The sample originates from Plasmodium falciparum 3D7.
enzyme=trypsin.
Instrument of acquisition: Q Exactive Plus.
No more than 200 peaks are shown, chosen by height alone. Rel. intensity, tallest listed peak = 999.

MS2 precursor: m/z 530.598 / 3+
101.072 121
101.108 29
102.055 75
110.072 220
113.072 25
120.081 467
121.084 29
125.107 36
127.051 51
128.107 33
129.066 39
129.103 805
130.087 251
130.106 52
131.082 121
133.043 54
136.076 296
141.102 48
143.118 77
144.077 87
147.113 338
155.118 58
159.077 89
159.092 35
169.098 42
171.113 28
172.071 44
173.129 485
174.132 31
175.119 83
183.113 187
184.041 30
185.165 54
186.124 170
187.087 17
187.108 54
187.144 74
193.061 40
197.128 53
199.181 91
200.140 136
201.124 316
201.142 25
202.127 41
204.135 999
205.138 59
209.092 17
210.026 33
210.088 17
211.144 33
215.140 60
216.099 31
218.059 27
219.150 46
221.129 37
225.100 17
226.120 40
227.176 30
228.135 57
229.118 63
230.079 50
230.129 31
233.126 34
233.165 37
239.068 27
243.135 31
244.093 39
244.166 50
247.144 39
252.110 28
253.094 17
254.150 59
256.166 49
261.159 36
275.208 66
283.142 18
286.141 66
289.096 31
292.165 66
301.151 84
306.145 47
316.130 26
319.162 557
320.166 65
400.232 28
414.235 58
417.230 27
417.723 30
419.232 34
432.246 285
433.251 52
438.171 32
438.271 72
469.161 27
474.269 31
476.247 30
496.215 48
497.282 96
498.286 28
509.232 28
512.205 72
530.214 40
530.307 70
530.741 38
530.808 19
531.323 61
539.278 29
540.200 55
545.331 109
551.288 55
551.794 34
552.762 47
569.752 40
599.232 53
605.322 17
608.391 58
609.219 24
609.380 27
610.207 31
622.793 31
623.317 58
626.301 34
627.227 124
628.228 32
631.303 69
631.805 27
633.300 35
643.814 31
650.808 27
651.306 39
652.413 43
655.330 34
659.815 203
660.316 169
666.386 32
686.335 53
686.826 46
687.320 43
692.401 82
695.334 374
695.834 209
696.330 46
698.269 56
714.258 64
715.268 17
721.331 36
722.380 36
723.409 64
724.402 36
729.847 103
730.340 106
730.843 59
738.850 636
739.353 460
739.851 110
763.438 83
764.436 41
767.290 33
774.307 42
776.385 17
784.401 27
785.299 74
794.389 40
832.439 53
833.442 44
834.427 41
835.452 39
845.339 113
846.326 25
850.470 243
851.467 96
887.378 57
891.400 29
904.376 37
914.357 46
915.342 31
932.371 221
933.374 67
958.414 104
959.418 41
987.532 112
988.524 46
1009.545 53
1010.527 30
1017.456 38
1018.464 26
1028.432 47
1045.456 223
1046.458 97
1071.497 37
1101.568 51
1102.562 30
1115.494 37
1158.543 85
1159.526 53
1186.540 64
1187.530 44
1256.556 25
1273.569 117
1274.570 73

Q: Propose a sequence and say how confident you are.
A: ISAGC(cam)NHSAFIIDGK
Match probability: 0.99

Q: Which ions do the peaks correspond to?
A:
101.07 → int. AG-28
101.11 → immonium K
110.07 → immonium H
120.08 → immonium F
121.08 → immonium F 13C
129.07 → int. AG
129.10 → y1-18
130.09 → y1-17
130.11 → y1-18 13C
131.08 → int. SA-28
133.04 → immonium C(cam)
147.11 → y1
159.08 → int. SA
173.13 → a2
174.13 → a2 13C
183.11 → b2-18
186.12 → y2-18
187.11 → y2-17
199.18 → int. II-28
201.12 → b2
202.13 → b2 13C
204.14 → y2
205.14 → y2 13C
216.10 → int. SAG
218.06 → int. GC(cam)
225.10 → int. HS
227.18 → int. II
229.12 → int. ID
233.17 → int. FI-28
244.17 → a3
252.11 → int. NH
254.15 → b3-18
261.16 → int. FI
286.14 → int. IDG
289.10 → int. AGC(cam)
301.15 → y3-18
306.15 → int. SAF
319.16 → y3
320.17 → y3 13C
414.24 → y4-18
419.23 → int. SAFI
432.25 → y4
433.25 → y4 13C
469.16 → int. GC(cam)NH
545.33 → y5
551.29 → y10^2
551.79 → y10^2 13C
622.79 → y11-17^2
631.30 → y11^2
631.81 → y11^2 13C
650.81 → y12-18^2
651.31 → y12-17^2
659.82 → y12^2
660.32 → y12^2 13C
686.34 → y13-18^2
686.83 → y13-17^2
692.40 → y6
695.33 → y13^2
695.83 → y13^2 13C
696.33 → y13^2 13C2
729.85 → y14-18^2
730.34 → y14-17^2
730.84 → y14-17^2 13C
738.85 → y14^2
739.35 → y14^2 13C
739.85 → y14^2 13C2
763.44 → y7
764.44 → y7 13C
850.47 → y8
851.47 → y8 13C
987.53 → y9
1017.46 → a10
1018.46 → a10 13C
1028.43 → b10-17
1045.46 → b10
1046.46 → b10 13C
1101.57 → y10
1102.56 → y10 13C
1158.54 → b11

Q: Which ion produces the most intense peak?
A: m/z 204.135 is assigned as y2, that is, the last 2 residues (GK), charge 1+.

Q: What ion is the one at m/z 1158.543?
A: Ion: b11. m/z: 1158.543. Corresponds to the first 11 residues (ISAGCNHSAFI), charge 1+.